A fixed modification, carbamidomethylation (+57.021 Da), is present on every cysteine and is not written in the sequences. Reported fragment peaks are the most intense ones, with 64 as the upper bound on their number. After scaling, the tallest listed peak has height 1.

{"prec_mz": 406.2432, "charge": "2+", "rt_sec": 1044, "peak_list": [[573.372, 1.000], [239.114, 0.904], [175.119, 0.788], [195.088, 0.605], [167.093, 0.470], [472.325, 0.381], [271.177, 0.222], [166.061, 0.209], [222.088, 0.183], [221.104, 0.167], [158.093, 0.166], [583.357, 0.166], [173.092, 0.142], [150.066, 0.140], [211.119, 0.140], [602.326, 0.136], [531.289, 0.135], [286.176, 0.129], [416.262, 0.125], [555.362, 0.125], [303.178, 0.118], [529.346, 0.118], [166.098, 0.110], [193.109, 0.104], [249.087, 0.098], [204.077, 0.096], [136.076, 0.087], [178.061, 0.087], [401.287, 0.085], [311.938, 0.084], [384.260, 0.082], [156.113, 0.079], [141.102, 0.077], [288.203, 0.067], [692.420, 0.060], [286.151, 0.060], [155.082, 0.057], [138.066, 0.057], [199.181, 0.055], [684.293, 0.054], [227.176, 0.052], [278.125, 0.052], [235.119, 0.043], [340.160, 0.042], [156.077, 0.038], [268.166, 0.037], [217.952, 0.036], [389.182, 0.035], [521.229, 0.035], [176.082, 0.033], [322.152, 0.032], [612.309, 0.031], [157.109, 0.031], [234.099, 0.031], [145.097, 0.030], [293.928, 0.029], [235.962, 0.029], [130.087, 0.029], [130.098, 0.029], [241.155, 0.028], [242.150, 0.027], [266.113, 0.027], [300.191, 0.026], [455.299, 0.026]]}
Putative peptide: THTALLR
Estimated confidence: 99%
Modified residues: none
Elemental formula: C35H62N12O10
Precursor mass error: +0.8 ppm
Share of listed intensity explained: 55%
Source protein: Thrombospondin-3 (THBS3, A0A5F5PWI9)
Residues: 122-128
Organism: Equus caballus
Precursor neutral mass: 810.472 Da
Order not fixed by the main ion series: T1-H2
Annotation:
| m/z | ion |
|---|---|
| 145.097 | internal TA-CO |
| 155.082 | internal TA-H2O |
| 157.109 | y1-H2O+ |
| 158.093 | y1-NH3+ |
| 173.092 | internal TA |
| 175.119 | y1+ |
| 199.181 | internal LL-CO |
| 211.119 | a2+ |
| 221.104 | b2-H2O+ |
| 227.176 | internal LL |
| 239.114 | b2+ |
| 268.166 | internal TAL-H2O |
| 271.177 | y2-NH3+ |
| 286.176 | internal TAL |
| 288.203 | y2+ |
| 322.152 | b3-H2O+ |
| 340.160 | b3+ |
| 384.260 | y3-NH3+ |
| 401.287 | y3+ |
| 455.299 | y4-NH3+ |
| 472.325 | y4+ |
| 555.362 | y5-H2O+ |
| 573.372 | y5+ |
| 692.420 | y6-H2O+ |

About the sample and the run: The biological material was derived from Equus caballus. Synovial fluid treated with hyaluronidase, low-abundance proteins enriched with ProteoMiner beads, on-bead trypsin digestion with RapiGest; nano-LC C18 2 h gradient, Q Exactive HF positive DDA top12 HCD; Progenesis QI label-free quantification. Recorded for this sample: material: synovial fluid; health: osteoarthritis; extract: ProteoMiner low-abundance protein enrichment, on-bead tryptic digest. The proteins had been digested by trypsin.